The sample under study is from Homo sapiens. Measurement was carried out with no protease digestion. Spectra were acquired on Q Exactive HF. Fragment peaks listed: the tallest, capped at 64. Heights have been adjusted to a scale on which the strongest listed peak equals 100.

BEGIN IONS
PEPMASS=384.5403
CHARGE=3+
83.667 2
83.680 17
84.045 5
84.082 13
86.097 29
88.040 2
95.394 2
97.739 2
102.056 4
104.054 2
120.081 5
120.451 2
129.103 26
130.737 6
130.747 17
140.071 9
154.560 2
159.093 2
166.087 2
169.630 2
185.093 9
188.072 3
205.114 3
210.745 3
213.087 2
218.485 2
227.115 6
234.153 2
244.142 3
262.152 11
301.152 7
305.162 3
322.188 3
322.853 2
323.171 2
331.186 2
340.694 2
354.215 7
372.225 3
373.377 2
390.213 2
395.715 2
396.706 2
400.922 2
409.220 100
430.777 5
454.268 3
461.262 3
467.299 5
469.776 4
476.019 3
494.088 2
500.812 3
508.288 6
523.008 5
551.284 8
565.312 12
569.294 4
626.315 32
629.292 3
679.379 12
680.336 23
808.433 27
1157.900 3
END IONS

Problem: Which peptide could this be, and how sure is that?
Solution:
#1 ETIKDGVSRF: 99%

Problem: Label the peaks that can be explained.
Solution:
- 166.087: y1 +F
- 322.188: y2 +R
- 409.220: y3 +S
- 205.114: y3++
- 508.288: y4 +V
- 565.312: y5 +G
- 680.336: y6 +D
- 808.433: y7 +K
- 461.262: y8++ +I
- 305.162: y2-NH3
- 395.715: y7-H2O++
- 213.087: b2-H2O
- 454.268: b4-H2O
- 569.294: b5-H2O
- 626.315: b6-H2O
- 102.056: a1
- 244.142: SR internal
- 301.152: KDG internal
- 84.045: E-H2O immonium
- 84.082: K-NH3 immonium
- 86.097: L/I immonium
- 88.040: D immonium
- 120.081: F immonium

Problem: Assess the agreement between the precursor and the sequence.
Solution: The computed m/z is 384.5400; the error is therefore +0.7 ppm.

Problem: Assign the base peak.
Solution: The identity of the m/z 409.220 peak is y3: the last 3 residues (SRF), charge 1+.

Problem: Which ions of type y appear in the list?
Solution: y1, y2, y3, y4, y5, y6, y7 and y8.

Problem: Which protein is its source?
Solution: Inositol polyphosphate multikinase (IPMK, Q8NFU5), residues 205 to 214.